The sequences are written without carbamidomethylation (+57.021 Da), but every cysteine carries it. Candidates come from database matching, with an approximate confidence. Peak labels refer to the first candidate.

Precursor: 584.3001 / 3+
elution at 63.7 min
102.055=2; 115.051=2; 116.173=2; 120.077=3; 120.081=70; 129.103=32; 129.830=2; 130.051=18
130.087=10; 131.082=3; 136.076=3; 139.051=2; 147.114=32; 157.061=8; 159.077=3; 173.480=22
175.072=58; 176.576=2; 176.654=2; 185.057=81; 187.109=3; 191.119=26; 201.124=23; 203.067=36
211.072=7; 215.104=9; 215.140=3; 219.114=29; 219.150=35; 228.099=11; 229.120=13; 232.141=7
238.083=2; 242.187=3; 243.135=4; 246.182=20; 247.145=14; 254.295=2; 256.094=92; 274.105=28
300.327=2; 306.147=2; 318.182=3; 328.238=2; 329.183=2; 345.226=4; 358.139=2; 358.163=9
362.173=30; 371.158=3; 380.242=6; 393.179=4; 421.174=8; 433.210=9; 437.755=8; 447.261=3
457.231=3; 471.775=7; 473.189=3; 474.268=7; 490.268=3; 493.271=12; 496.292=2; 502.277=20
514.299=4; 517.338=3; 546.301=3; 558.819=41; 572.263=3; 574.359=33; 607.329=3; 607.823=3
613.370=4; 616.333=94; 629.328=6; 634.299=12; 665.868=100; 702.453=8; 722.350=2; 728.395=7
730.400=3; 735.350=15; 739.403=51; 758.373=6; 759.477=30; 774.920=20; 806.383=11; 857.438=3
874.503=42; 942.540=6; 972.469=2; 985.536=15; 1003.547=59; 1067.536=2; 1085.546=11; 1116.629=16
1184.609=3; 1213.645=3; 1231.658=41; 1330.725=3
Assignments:
y1 +K 147.11
y2 +V 246.18
y5 +GTI 517.34
y6 +G 574.36
y7 +K 702.45
y8 +G 759.48
y8++ 380.24
y9 +D 874.50
y9++ 437.76
y10 +E 1003.55
y10++ 502.28
y11 +I 1116.63
y11++ 558.82
y12 +D 1231.66
y12++ 616.33
y13 +V 1330.73
y13++ 665.87
y14++ +F 739.40
y15++ +A 774.92
b2 +DS 203.07
b3 +A 274.11
b4 +F 421.17
y1-H2O 129.10
y1-NH3 130.09
y10-H2O 985.54
y10-H2O++ 493.27
y12-H2O 1213.65
y12-H2O++ 607.33
y12-NH3++ 607.82
y14-H2O++ 730.40
b2-H2O 185.06
b3-H2O 256.09
a2 175.07
a4 393.18
internal GG 115.05
internal SA-CO 131.08
internal SA 159.08
internal VD-CO 187.11
internal AF-CO 191.12
internal DI-CO 201.12
internal VD 215.10
internal TI 215.14
internal AF 219.11
internal FV-CO 219.15
internal DI 229.12
internal IE 243.14
internal FV 247.15
internal SAF 306.15
internal AFV 318.18
internal GGTI 329.18
internal DIE 358.16
internal FVD 362.17
internal AFVD 433.21
internal VDIE 457.23
internal DIED 473.19
imm(E) 102.06
imm(F) 120.08
What it could be:
1. DSAFVDIEDGKGGTIVK (prob. 0.99)
PTMs: none; Molecular formula: C76H123N19O28; Precursor mass error: -0.0 ppm; Backbone bonds with an ion: 13 of 16; Protein's organism: Nitratidesulfovibrio vulgaris; Neutral mass: 1749.878 Da; Order not fixed by the main ion series: D1-S2, G13-I15
Likely interfering peptide: LKPTGDGFEATCEIGR, charge 3, m/z 584.29; its peaks: y2 232.14, b2 242.19, y3 345.23, y4 474.27, y5 634.30, y6 735.35, y7 806.38

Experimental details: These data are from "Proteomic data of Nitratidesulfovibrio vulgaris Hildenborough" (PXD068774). Origin (species): Nitratidesulfovibrio vulgaris str. Hildenborough. Sample details: strain: Hildenborough DSM 644; material: whole cell pellet; treatment: no sulfamethoxazole; dose: 0 µM; medium: hydrogen, acetate, sulfate; time: day 31, late stationary phase; extract: tryptic digest of crude extract. Digest: trypsin. Recorded with HCD fragmentation (instrument: Orbitrap Fusion).